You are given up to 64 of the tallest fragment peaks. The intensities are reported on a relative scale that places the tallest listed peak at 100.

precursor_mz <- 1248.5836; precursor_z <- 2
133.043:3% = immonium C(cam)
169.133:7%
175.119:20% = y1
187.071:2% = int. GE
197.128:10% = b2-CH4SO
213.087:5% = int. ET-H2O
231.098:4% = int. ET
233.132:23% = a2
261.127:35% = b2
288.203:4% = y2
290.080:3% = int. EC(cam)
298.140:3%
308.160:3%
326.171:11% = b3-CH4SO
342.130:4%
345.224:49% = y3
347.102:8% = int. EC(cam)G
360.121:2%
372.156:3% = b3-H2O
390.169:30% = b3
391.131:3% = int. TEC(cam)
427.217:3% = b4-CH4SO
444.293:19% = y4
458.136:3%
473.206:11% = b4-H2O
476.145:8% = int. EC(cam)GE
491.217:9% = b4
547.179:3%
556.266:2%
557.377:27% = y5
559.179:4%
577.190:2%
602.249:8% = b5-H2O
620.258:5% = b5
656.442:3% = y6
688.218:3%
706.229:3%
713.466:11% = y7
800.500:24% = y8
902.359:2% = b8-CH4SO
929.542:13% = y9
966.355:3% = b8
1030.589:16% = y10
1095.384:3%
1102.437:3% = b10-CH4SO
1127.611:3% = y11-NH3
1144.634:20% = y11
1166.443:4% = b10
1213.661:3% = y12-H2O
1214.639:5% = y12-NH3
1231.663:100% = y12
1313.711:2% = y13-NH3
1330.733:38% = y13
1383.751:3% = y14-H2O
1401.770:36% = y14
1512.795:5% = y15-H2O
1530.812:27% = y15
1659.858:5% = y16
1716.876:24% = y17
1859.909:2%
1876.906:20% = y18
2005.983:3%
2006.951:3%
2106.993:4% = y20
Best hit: M(ox)LETEC(cam)GEEAVSNTESGVLVGLR
How sure: very strong, 99%
Next best: none in contention
PTMs: oxidation on M1 and carbamidomethylation on C6 | Matched intensity: 93% | Backbone bonds with an ion: 21 of 22 | Order not fixed by the main ion series: M1-L2

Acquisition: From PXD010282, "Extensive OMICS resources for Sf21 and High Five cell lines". Species listed for the study: Spodoptera frugiperda and Trichoplusia ni. Sample conditions: strain: Sf21; material: cells; extract: tryptic peptides, high pH reversed-phase prefractionated; method: MaxQuant Andromeda peak list, HCD FTMS. Peptides were produced with trypsin as the protease. Processing: isotope clusters collapsed and converted to charge 1; other peaks left as measured.